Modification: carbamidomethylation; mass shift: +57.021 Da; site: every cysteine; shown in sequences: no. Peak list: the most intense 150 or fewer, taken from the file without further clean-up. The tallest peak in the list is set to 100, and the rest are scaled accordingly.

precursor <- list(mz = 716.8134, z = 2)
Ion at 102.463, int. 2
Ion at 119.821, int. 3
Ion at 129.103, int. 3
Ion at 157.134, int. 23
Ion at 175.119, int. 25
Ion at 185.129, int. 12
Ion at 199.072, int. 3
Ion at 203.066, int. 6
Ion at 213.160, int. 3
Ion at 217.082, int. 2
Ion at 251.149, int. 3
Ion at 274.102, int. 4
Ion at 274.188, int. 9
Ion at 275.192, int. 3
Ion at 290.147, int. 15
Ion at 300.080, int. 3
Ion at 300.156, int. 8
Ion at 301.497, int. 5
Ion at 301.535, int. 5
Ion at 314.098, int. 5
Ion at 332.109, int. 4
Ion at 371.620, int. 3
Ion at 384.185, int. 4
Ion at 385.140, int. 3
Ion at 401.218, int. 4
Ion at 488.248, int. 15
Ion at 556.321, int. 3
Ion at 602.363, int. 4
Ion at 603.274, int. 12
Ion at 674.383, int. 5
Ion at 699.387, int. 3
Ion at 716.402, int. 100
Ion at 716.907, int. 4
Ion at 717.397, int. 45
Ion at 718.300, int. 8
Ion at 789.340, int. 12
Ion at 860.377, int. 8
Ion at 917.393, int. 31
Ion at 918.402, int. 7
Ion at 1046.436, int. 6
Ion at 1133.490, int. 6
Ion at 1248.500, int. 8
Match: ALDSEGAADDSPER
Certainty: 0.99
Modifications: none; Calculated monoisotopic mass: 1431.6114 Da; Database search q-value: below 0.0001; Residues whose order the peaks leave open: A1-L2, A8-D9, P12-E13
Ions assigned:
  917.393 y9
  175.119 y1
  157.134 a2
  488.248 y4
  185.129 b2
  789.340 y7
  603.274 y5
  860.377 y8
  1248.500 y12
  300.156 b3
  918.402 y9 iso1
  1046.436 y10
  203.066 internal-DS
  314.098 internal-DSE-H2O
  401.218 y3
  274.102 internal-SEG
  384.185 y3-NH3
  332.109 internal-DSE
  199.072 internal-SE-H2O
  217.082 internal-SE

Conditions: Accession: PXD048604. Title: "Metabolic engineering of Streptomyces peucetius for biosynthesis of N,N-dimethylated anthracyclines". The sample was obtained from Streptomyces peucetius subsp. caesius. Digestion was done with trypsin. Note that the data were acquired on Q Exactive HF with HCD fragmentation.